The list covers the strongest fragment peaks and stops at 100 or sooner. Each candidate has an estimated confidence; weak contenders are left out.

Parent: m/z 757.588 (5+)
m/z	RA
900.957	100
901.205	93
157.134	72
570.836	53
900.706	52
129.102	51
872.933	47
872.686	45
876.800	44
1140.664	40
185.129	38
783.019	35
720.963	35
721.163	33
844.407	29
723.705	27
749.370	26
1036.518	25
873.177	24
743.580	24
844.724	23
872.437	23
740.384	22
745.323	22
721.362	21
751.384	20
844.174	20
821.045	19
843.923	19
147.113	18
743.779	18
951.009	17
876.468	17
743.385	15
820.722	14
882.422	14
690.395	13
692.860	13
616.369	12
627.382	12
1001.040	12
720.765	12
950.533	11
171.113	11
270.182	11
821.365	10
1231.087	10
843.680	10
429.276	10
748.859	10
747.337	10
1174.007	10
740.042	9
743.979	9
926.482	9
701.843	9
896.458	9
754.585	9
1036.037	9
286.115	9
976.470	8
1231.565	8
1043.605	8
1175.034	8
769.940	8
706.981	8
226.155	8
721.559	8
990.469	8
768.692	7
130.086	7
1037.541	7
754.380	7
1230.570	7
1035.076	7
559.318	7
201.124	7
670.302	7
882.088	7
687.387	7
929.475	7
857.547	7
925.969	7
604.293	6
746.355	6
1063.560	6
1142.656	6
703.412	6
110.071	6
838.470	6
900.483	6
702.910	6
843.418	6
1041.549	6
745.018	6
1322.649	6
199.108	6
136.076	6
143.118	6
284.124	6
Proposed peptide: ALLDSSHHYEDAVKHFEEHGIDIPGEIKINLEK
Match confidence: 90%
Other possibilities: none found
Calculated mass: 3782.8904 Da | Explained intensity: 34% | Backbone bonds with an ion: 12 of 32 | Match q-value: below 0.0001 | Residues whose order the peaks leave open: L3-A12, V13-E17, G20-D22, G25-E26, I27-K28, I29-E32
Fragment annotation: a(2) = 157.134; y(10)(2+) = 570.836; y(1)-18 = 129.102; y(10) = 1140.664; b(2) = 185.129; y(31)(5+) isotope = 720.963; y(31)(5+) 2nd isotope = 721.163; y(32)(5+) isotope = 743.580; y(31)(5+) 3rd isotope = 721.362; y(1) = 147.113; y(32)(5+) 2nd isotope = 743.779; y(32)(5+) = 743.385; b(23)(3+) isotope = 882.422; y(5) = 616.369; y(11)(2+) = 627.382; y(31)(5+) = 720.765; y(7)(2+) = 429.276; y(32)(5+) 3rd isotope = 743.979; b(26)(3+) = 976.470; y(9) = 1043.605; y(14)(2+) = 769.940; b(17)(2+) = 990.469; y(1)-17 = 130.086; y(15)(3+) = 559.318; b(12)(2+) = 670.302; b(23)(3+) = 882.088; y(7) = 857.547; imm H = 110.071; y(15)(2+) = 838.470; b(8)-18 = 843.418; imm Y = 136.076; internal PGE = 284.124

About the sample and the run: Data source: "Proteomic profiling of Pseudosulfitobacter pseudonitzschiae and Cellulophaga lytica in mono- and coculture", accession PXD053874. The study's record names Cellulophaga lytica and Pseudosulfitobacter pseudonitzschiae. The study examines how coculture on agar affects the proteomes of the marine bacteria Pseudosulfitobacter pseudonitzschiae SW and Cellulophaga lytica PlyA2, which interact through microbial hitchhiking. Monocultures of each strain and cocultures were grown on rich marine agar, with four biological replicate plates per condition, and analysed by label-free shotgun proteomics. Sample details: material: cells from agar colonies; medium: RMAR agar (1.2% agar). The peptides come from proteins digested with trypsin. For these measurements the instrument was Orbitrap Exploris 480 and fragmentation was done by HCD.